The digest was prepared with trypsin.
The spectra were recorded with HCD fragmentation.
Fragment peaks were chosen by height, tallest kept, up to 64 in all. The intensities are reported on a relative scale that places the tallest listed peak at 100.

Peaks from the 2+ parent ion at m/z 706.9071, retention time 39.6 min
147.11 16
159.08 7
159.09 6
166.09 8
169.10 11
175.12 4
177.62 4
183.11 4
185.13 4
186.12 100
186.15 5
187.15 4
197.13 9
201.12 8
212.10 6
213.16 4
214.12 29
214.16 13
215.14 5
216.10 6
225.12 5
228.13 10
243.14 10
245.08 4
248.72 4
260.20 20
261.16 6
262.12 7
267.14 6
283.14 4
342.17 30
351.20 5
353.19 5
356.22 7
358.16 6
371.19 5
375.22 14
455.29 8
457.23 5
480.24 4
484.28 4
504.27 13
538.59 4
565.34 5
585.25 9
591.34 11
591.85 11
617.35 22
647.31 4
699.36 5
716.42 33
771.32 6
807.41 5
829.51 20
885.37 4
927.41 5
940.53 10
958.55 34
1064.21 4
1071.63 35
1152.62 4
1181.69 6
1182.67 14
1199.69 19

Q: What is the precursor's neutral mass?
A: The value is 1411.800 Da, the product of (m/z − 1.00728) and 2.

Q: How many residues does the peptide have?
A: A total of 12 residues.

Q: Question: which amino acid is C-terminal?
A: K, that is, lysine.

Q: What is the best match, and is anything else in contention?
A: NVQIEIVLEDLK (prob. 99%)

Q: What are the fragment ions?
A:
147.11 y1+ +K
260.20 y2+ +L
375.22 y3+ +D
504.27 y4+ +E
617.35 y5+ +L
716.42 y6+ +V
829.51 y7+ +I
958.55 y8+ +E
1071.63 y9+ +I
1199.69 y10+ +Q
214.12 b2+ +NV
342.17 b3+ +Q
940.53 y8-H2O+
1181.69 y10-H2O+
1182.67 y10-NH3+
591.34 y10-H2O++
186.12 a2+
213.16 int. IV
215.14 int. IE-CO
225.12 int. IE-H2O
228.13 int. VQ
243.14 int. IE
245.08 int. ED
353.19 int. QIE-H2O
356.22 int. IEI
358.16 int. LED
371.19 int. QIE
457.23 int. VLED
591.85 y10-H2O++ iso1

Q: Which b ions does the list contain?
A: b2 and b3.